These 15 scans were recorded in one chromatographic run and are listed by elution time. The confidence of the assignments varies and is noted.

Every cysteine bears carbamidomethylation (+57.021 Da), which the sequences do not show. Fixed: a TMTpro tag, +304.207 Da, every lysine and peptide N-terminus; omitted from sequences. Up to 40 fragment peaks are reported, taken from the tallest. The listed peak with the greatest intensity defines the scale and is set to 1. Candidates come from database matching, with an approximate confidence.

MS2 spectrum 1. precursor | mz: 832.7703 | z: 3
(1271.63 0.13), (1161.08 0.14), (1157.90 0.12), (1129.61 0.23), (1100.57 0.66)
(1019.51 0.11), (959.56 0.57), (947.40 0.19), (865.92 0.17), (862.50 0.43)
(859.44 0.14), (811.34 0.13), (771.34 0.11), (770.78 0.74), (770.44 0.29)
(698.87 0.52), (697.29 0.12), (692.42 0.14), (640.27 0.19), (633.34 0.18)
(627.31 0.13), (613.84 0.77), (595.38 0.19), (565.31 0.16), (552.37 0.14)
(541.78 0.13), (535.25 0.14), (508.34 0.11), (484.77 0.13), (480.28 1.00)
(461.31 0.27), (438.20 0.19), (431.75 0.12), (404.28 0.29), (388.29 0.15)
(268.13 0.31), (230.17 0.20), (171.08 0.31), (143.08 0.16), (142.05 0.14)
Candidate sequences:
1. VGPP[+15.9949]GSNGNP[+15.9949]GPP[+15.9949]GPP[+15.9949]GPSGK	leaning, 70%
Assignments:
143.08 internal P[+15.9949]G-CO
171.08 internal P[+15.9949]G
268.13 internal GPP[+15.9949]
404.28 b1
431.75 y6 2+
438.20 internal P[+15.9949]GPP[+15.9949]G
461.31 b2
480.28 y7 2+
508.34 y2
535.25 internal P[+15.9949]GPP[+15.9949]GP
565.31 y9 2+
595.38 y3
613.84 y10 2+
633.34 y11-H2O 2+
692.42 y4
698.87 y12 2+
862.50 y6
959.56 y7
1100.57 b9
1129.61 y9

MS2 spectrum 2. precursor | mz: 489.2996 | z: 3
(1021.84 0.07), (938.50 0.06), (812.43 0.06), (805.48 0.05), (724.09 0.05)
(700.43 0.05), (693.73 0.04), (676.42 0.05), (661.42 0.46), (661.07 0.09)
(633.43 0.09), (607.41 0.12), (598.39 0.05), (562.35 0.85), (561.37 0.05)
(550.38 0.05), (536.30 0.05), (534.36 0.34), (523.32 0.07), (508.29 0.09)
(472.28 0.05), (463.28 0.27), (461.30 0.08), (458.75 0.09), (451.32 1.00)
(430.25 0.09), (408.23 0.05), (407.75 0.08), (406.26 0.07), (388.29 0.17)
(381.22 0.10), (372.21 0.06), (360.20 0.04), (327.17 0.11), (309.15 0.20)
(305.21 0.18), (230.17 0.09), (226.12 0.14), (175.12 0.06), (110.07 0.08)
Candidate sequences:
1. TGVVT[-18.0106]DGVK	tentative, 50%
2. TGVVTD[-18.0106]GVK	doubtful, 35%
The doubt is over which residue is modified.
Assignments, taking the likeliest candidate:
305.21 whole tag
406.26 b1
451.32 y1
463.28 b2
534.36 a3
550.38 y2
562.35 b3
607.41 y3
661.42 b4
805.48 y5

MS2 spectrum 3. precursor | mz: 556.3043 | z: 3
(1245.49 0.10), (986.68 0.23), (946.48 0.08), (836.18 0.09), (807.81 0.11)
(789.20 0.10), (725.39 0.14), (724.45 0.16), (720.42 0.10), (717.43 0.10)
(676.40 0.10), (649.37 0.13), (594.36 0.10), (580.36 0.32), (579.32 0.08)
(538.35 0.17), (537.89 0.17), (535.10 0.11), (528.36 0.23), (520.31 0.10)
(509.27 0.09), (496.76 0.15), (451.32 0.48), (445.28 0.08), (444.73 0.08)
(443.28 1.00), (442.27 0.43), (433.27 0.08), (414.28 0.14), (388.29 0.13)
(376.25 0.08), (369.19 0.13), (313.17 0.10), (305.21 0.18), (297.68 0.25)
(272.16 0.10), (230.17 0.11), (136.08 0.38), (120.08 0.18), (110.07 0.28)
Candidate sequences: none found

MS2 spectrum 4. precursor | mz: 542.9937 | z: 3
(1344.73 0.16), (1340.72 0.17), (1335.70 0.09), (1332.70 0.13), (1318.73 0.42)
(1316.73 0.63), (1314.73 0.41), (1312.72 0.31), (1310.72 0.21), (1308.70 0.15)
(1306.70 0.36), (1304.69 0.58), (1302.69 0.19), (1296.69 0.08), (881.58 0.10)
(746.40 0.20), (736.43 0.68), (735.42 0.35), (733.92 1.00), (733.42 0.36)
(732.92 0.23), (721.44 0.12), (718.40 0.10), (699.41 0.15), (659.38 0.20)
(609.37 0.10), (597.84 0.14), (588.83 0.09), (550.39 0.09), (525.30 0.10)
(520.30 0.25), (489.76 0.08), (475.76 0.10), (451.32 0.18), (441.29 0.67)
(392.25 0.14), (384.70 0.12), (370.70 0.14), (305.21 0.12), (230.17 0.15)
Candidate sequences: no reliable match

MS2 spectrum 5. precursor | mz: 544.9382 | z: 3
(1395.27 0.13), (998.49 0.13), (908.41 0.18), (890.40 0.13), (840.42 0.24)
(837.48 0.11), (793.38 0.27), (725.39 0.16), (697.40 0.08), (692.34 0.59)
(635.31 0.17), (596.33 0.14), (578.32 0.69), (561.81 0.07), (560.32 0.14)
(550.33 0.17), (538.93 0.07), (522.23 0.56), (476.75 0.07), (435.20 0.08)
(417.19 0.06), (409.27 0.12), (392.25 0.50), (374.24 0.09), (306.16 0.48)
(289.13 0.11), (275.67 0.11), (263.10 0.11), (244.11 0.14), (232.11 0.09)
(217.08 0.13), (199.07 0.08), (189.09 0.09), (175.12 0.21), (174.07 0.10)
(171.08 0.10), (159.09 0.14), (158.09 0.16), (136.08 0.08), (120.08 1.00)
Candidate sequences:
1. SWFDTGLSEMR	confident, 99%
Assignments:
120.08 imm. F
158.09 y1-NH3
159.09 imm. W
175.12 y1
189.09 internal DT-CO
199.07 internal DT-H2O
217.08 internal DT
263.10 internal FD
289.13 y2-NH3
306.16 y2
392.25 b1
417.19 y3-H2O
435.20 y3
522.23 y4
538.93 parent-H2O 3+
550.33 a2
560.32 b2-H2O
578.32 b2
635.31 y5
692.34 y6
697.40 a3
725.39 b3
793.38 y7
840.42 b4
890.40 y8-H2O
908.41 y8
998.49 b6

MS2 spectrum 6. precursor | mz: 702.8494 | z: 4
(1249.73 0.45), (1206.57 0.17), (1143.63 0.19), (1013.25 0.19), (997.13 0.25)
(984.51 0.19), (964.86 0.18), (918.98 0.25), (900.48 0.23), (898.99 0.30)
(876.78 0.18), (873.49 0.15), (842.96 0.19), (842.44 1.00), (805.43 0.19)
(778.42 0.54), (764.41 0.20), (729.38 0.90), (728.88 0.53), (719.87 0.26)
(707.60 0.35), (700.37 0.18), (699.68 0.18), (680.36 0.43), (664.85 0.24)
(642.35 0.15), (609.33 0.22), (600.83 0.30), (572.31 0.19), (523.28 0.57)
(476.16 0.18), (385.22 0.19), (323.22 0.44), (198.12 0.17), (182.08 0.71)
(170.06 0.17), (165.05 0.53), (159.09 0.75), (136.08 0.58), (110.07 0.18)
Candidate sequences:
1. ECISIHVGQAGVQIGNACWELY	fairly confident, 90%
Assignments:
110.07 imm. H
136.08 imm. Y
159.09 imm. W
182.08 y1
476.16 internal CWE
572.31 b7 2+
600.83 b8 2+
664.85 b9 2+
700.37 b10 2+
719.87 b11-H2O 2+
728.88 b11 2+
729.38 b11 2+ isotope
778.42 b12 2+
842.44 b13 2+
898.99 b14 2+
918.98 b15-NH3 2+
984.51 b16 2+

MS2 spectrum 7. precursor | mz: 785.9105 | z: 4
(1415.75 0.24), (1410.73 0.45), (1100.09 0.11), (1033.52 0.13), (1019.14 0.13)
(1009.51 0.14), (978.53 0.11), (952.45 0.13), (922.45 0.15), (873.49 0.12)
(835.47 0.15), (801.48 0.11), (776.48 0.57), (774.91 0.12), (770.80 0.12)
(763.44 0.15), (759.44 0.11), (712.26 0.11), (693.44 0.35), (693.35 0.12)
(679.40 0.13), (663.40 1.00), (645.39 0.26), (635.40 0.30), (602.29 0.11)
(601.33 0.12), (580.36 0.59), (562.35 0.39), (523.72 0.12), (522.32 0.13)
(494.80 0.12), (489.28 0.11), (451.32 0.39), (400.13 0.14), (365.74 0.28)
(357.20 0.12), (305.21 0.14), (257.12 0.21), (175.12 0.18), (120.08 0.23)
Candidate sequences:
1. SLGTIQQ[+0.9840]CCDAIDHLCRIIEK picked at isotope +1	doubtful, 35%
2. SLGTIQ[+0.9840]QCCDAIDHLCRIIEK picked at isotope +1	doubtful, 30%
3. SLGTIQQCCDAIDHLCRIIEK picked at isotope +2	doubtful, 25%
The 1 Da shift has two readings: isotope or deamidation.
Assignments, taking the likeliest candidate:
305.21 whole tag
451.32 y1
562.35 b3
580.36 y2
635.40 a4
645.39 b4-H2O
663.40 b4
693.44 y3
776.48 b5

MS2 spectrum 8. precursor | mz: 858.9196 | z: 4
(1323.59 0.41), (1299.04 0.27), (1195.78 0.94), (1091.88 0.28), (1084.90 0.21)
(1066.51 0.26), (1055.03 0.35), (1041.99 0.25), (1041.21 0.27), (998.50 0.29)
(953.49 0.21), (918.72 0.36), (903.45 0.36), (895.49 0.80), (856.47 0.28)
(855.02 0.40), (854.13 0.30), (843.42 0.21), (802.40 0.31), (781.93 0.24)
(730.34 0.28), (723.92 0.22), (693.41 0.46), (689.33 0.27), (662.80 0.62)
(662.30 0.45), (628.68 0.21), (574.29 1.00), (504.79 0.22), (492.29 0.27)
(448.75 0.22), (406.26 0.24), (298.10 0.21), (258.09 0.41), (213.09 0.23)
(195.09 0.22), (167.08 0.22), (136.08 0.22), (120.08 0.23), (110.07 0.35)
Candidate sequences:
1. TTVSMALEEYLVCHGIPCYTLDGDNIR picked at isotope +1	fairly confident, 90%
Assignments:
110.07 imm. H
136.08 imm. Y
195.09 internal HG
258.09 internal PC
298.10 internal CH
406.26 b1
574.29 y5
662.30 y11 2+
662.80 y11 2+ isotope
689.33 y6
693.41 b4
802.40 y7
895.49 b6
903.45 y8
998.50 b15 2+
1055.03 b16 2+
1066.51 y9
1323.59 y11

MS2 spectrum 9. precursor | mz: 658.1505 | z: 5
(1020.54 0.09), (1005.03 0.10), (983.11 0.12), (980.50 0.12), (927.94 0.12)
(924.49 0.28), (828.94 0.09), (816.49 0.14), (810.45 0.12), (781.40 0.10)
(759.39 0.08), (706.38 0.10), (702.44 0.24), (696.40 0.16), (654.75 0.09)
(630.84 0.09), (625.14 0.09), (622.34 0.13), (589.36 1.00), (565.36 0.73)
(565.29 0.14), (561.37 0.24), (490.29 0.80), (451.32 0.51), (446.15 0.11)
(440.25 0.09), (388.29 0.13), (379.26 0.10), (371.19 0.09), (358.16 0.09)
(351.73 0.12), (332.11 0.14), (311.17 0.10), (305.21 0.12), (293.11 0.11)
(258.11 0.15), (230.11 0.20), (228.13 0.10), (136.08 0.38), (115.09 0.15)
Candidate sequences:
1. GQVLNSDELQELYEGLRLN[+0.9840]NMNK	leaning, 80%
2. GQVLNSDELQELYEGLRLNNMNK picked at isotope +1	doubtful, 5%
The 1 Da shift has two readings: isotope or deamidation.
Assignments, taking the likeliest candidate:
136.08 imm. Y
228.13 internal QV
230.11 internal QE-CO
258.11 internal QE
293.11 internal YE
305.21 whole tag
332.11 internal SDE
358.16 internal DEL
371.19 internal ELQ
446.15 internal NSDE
451.32 y1
490.29 b2
561.37 a3
565.36 y2
589.36 b3
654.75 parent-NH3 5+
696.40 y3
702.44 b4
810.45 y4
816.49 b5
828.94 y11 2+
1005.03 y14-H2O 2+

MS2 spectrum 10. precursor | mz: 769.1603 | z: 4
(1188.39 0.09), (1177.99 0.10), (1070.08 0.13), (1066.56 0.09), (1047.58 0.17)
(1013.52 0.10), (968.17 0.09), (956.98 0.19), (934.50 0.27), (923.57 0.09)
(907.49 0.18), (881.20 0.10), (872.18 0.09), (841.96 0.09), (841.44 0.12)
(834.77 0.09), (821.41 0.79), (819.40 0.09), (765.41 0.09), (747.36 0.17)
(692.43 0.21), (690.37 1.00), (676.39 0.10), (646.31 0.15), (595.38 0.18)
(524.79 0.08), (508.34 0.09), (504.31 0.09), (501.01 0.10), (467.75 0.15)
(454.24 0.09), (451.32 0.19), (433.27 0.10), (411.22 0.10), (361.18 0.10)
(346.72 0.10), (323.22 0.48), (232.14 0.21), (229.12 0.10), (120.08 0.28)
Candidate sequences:
1. YVGPADFQEGTWVGVELDLPSGK picked at isotope +1	tentative, 60%
Assignments:
120.08 imm. F
346.72 y4 2+
451.32 y1
508.34 y2
595.38 y3
692.43 y4
907.49 b6

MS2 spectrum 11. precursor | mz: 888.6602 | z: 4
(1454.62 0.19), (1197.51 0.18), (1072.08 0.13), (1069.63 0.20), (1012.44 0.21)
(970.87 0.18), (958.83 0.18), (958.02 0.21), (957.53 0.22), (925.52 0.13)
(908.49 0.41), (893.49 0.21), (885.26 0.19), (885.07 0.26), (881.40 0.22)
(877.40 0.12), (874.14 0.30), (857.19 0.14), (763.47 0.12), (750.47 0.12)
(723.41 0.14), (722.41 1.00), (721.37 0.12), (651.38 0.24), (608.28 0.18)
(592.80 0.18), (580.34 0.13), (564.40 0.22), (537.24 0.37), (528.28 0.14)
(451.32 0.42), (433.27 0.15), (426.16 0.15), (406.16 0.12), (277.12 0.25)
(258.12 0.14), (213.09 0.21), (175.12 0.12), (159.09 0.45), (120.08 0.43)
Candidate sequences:
1. QFAAWFEEAVQCPDIGEANAMCLATCTR picked at isotope +1	fairly confident, 90%
Assignments:
120.08 imm. F
159.09 imm. W
175.12 y1
213.09 internal PD
258.12 internal AW
277.12 internal FE
406.16 internal FEE
433.27 b1
537.24 y4
580.34 b2
608.28 y5
651.38 b3
721.37 y6
722.41 b4
881.40 y7
908.49 b5
1012.44 y8
1197.51 y10
1454.62 y13

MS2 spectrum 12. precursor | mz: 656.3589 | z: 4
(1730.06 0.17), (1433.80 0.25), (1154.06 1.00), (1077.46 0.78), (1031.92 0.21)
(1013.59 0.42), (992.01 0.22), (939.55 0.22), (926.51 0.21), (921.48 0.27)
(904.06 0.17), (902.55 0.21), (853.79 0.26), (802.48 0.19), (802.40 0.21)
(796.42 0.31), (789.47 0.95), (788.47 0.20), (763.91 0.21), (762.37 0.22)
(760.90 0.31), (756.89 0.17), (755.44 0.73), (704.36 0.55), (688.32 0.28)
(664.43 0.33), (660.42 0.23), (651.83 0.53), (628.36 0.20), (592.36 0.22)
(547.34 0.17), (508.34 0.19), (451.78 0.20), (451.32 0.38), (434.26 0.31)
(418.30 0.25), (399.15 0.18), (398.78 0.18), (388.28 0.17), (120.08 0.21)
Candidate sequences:
1. ELLELEALSMAVESTGTAK with a sodium ion in place of a proton (+21.982 Da) (unlocalised)	fairly confident, 90%
Assignments:
434.26 b1
451.32 y1
547.34 b2
651.83 y10-H2O 2+
660.42 b3
704.36 y11 2+
760.90 y12 2+
789.47 b4
796.42 y13 2+
902.55 b5
1013.59 b6-H2O
1433.80 b10

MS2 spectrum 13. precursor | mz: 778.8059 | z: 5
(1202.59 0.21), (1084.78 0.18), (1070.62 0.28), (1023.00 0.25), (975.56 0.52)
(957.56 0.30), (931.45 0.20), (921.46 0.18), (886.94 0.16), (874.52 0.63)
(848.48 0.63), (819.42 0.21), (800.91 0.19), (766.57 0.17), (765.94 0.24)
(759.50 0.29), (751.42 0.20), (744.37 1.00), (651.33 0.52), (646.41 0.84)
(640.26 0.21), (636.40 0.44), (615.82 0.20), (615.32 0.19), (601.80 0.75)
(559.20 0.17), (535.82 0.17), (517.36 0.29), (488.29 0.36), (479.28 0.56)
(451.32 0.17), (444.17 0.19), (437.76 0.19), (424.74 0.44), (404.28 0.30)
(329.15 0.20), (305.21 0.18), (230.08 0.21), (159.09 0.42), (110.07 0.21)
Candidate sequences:
1. VLELDTLVDNLSIDPSSGDIWVGCHPN[+0.9840]GQK picked at isotope +2	fairly confident, 90%
Assignments:
110.07 imm. H
159.09 imm. W
230.08 internal DN
305.21 whole tag
329.15 internal VDN
404.28 b1
424.74 y5 2+
444.17 internal PSSGD
451.32 y1
517.36 b2
601.80 y8 2+
636.40 y3
646.41 b3
651.33 y9 2+
744.37 y10 2+
751.42 y4
759.50 b4
800.91 y11 2+
848.48 y5
874.52 b5
886.94 y13 2+
957.56 b6-H2O
975.56 b6
1202.59 y8

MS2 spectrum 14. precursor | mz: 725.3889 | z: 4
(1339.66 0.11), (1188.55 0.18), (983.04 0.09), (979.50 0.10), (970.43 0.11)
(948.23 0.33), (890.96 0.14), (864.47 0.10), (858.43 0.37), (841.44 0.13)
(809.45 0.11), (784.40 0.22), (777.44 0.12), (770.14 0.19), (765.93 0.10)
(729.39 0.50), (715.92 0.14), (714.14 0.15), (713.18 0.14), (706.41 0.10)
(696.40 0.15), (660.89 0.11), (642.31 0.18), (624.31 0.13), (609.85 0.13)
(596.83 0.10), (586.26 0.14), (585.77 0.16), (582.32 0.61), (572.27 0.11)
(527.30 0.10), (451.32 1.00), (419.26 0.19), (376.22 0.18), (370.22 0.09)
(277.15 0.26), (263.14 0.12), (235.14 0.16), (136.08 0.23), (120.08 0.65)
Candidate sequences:
1. NYFEN[+0.9840]TDILIYVIDSADRK	doubtful, 35%
2. NYFENTDILIYVIDSADRK picked at isotope +1	doubtful, 15%
The 1 Da shift has two readings: isotope or deamidation.
Assignments, taking the likeliest candidate:
120.08 imm. F
136.08 imm. Y
235.14 internal YV-CO
263.14 internal YV
277.15 internal IY
370.22 y7 3+
376.22 internal IYV
419.26 b1
451.32 y1
582.32 b2
729.39 b3
858.43 b4

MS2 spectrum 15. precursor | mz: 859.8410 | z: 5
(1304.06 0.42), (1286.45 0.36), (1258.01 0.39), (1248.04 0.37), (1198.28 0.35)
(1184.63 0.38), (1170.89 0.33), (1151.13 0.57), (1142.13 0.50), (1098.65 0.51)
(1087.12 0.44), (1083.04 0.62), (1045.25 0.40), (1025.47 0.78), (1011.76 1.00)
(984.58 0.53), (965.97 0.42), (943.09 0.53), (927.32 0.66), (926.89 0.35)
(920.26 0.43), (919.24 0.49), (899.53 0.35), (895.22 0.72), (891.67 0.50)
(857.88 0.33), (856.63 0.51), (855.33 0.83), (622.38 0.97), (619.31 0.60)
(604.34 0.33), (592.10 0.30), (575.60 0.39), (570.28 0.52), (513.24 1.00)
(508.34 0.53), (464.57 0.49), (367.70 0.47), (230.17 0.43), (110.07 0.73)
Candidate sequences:
1. SAMCAEAIVAGLSVETLEGTTLEVGCSGDMLTINGK picked at isotope +2	tentative, 60%
Assignments:
508.34 y2
622.38 y3
1025.47 b7

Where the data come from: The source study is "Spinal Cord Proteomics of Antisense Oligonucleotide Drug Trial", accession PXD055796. Origin (species): Homo sapiens. Post-mortem spinal cord tissue from C9orf72 ALS patients treated with the antisense oligonucleotide BIIB078, untreated C9orf72 ALS cases and controls was profiled by global proteomics to assess target engagement and proteome changes. Samples were TMT-multiplexed in two batches, each fractionated offline by high-pH reversed-phase chromatography. Urea lysis, LysC/trypsin digestion, HLB desalting, TMT labelling with a pooled internal standard per batch, high-pH reversed-phase offline fractionation, nano C18 180-min gradient, data-dependent HCD MS/MS on Orbitrap Astral. Sample details: run type: fraction series; material: spinal cord tissue; extract: high-pH reversed-phase peptide fraction; fraction: 86. Digestion enzyme: trypsin. Tandem mass spectra were obtained on Orbitrap Astral by means of HCD fragmentation.